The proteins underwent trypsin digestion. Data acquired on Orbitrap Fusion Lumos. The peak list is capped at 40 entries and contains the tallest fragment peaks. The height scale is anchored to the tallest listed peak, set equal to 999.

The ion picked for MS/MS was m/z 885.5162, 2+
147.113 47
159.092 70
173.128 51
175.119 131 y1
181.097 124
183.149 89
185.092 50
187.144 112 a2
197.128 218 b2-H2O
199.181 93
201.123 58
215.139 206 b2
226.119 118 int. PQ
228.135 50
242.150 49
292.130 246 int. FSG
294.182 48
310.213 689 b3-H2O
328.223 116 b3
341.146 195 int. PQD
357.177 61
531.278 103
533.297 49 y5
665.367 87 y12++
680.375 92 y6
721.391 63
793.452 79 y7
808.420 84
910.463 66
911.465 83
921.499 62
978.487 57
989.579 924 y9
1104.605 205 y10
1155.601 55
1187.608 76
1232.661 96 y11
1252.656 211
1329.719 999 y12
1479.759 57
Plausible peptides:
#1 LTIIPQDPVLFSGTLR: confident
PTMs: none; Calculated monoisotopic mass: 1769.0087 Da; Bond coverage: 10 of 15; Residues the ladder does not order: L1-T2, P8-V9, S12-L15